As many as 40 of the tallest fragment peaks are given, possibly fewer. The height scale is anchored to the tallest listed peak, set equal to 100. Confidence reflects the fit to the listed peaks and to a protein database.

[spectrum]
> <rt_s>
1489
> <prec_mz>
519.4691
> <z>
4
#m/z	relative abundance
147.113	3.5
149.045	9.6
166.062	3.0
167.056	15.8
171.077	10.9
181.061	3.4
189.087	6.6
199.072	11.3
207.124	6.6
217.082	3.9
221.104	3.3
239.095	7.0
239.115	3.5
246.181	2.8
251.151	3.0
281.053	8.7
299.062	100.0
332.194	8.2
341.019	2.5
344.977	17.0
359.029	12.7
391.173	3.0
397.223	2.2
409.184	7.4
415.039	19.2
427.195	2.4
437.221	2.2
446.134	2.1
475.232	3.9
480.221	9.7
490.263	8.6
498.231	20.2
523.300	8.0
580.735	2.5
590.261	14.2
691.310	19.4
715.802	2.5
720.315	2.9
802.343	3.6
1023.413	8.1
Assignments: {"y1": 147.113, "b2-H2O": 221.104, "b2": 239.115, "y3": 332.194, "b4-H2O": 409.184, "b4": 427.195, "b5-H2O": 480.221, "y5": 490.263, "b5": 498.231, "y11++": 580.735, "y14++": 715.802, "y7": 720.315, "y10": 1023.413}
Sequence: HTSTAM(ox)AAQHGMDDDGTGQK - 98%
Modifications: oxidation on M6
Elemental formula: C80H127N27O34S2
Intensity explained: 21%
Cleavages seen: 10 of 19
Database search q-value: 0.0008
Cleavage: one end was not made by the enzyme
Stretches of unproven order: H1-T2, S3-T4, A7-Q9, G11-D13, G16-T17, G18-Q19

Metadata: Digested with trypsin. Run on Q Exactive Plus.